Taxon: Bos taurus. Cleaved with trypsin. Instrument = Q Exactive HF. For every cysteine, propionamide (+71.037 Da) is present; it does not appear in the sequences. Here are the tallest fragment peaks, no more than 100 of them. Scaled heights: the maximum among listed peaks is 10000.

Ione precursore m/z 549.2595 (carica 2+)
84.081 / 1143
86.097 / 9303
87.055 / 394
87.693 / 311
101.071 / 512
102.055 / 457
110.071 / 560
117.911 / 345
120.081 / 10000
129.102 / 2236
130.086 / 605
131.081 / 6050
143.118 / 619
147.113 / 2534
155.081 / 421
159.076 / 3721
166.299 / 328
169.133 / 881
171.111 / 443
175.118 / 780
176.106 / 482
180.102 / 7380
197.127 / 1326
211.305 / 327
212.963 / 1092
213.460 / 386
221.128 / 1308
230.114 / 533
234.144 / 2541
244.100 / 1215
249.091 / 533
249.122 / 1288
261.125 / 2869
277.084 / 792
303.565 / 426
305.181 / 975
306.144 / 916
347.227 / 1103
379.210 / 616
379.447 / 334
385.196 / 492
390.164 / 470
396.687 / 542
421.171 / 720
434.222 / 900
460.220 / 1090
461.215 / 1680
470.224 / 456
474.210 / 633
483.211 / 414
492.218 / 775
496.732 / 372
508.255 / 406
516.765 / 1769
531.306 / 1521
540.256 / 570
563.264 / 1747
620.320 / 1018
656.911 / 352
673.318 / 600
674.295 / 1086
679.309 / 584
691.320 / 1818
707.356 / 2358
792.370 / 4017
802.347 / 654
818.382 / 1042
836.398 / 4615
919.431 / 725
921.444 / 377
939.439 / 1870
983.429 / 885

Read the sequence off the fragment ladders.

The precursor m/z of 549.2595 at charge 2+ translates to a neutral mass of 1096.504 Da.

Beginning at water plus a proton (19.018), read the y ions from the C-terminus:
y1 147.113: +128.095 = K
y2 234.144: +87.031 = S
y3 305.181: +71.037 = A
y4 434.222: +129.041 = E
y5 563.264: +129.042 = E
y6 691.320: +128.056 = Q
y7 792.370: +101.050 = T
y8 939.439: +147.069 = F
Subtract the last y ion from the whole peptide (MH+): 158.07 = a gap that fits A + S, or G + T (order open)

Stepping through the b ions from the N-terminus, beginning from a proton (1.007):
b2 159.076: +158.069 = a gap that fits A + S, or G + T (order open)
b3 306.144: +147.068 = F

These singly charged ions give only part of the sequence: {158.069}FTQEEASK.

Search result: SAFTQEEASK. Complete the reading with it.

SA accounts for the 158.069 gap (calc. 158.069).
Calculated mass 1096.504 Da; observed 1096.504 Da.

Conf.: 0.99
Explained peaks: [(84.081, "immonium K-NH3"), (101.071, "immonium Q"), (102.055, "immonium E"), (120.081, "immonium F"), (129.102, "y_1-H2O"), (130.086, "y_1-NH3"), (131.081, "a_2"), (147.113, "y_1"), (159.076, "b_2"), (221.128, "internal-FT-CO"), (230.114, "internal-TQ"), (234.144, "y_2"), (249.122, "internal-FT"), (305.181, "y_3"), (306.144, "b_3"), (396.687, "y_7++"), (434.222, "y_4"), (461.215, "y_8-H2O++"), (470.224, "y_8++"), (496.732, "y_9-H2O++"), (540.256, "parent-H2O++"), (563.264, "y_5"), (673.318, "y_6-H2O"), (674.295, "y_6-NH3"), (691.320, "y_6"), (792.370, "y_7"), (939.439, "y_8")]